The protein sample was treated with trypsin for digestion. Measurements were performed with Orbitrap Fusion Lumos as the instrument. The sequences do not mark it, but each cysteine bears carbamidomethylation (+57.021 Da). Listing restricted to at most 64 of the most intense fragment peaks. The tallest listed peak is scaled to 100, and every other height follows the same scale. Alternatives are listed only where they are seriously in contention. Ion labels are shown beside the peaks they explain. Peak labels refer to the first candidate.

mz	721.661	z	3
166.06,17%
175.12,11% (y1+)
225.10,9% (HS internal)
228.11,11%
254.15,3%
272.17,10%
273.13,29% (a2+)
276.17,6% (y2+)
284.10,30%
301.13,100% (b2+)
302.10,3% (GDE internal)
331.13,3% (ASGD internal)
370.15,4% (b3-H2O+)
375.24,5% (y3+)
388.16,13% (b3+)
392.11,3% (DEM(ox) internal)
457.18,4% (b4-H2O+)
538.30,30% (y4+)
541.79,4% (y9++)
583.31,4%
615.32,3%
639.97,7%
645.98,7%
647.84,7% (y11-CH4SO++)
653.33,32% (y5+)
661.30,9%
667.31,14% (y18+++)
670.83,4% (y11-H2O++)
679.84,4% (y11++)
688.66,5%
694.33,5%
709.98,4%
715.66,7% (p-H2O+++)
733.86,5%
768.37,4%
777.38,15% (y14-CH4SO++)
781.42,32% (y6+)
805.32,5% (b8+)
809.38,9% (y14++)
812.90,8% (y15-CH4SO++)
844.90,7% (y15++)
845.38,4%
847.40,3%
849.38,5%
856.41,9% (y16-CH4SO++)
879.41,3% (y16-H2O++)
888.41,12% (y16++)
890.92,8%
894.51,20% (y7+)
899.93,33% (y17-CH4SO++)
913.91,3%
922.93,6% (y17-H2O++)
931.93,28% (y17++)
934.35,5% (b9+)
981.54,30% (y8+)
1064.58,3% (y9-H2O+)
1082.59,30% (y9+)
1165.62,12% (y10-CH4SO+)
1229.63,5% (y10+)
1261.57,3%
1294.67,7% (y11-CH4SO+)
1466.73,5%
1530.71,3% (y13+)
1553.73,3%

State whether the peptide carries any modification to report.
Yes. The peptide carries the following: oxidation on M10.

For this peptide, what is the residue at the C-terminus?
Residue: arginine (R).

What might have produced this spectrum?
YHSSASGDEM(ox)TSLKDYVTR, probability 0.99